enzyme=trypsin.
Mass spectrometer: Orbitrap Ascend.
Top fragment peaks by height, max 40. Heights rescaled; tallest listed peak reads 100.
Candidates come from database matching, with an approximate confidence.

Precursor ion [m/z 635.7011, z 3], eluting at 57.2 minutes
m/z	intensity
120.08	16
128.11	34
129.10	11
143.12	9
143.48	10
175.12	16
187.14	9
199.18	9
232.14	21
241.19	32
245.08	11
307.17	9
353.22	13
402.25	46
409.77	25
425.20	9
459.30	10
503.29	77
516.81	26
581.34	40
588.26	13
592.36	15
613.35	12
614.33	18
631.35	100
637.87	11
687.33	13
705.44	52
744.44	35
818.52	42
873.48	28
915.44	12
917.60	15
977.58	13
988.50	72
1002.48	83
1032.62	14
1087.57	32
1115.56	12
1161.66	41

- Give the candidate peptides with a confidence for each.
  KHNVLLIVDEIQTGIGR (0.99)

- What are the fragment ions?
  175.12 is y1 | 232.14 is y2 | 245.08 is int(DE) | 307.17 is y6-H2O^2 | 353.22 is b6^2 | 402.25 is y4 | 409.77 is b7^2 | 459.30 is b8^2 | 503.29 is y5 | 516.81 is b9^2 | 581.34 is b10^2 | 592.36 is b5 | 613.35 is y6-H2O | 614.33 is y6-NH3 | 631.35 is y6 | 637.87 is b11^2 | 705.44 is b6 | 744.44 is y7 | 818.52 is b7 | 873.48 is y8 | 917.60 is b8 | 988.50 is y9 | 1032.62 is b9 | 1087.57 is y10 | 1161.66 is b10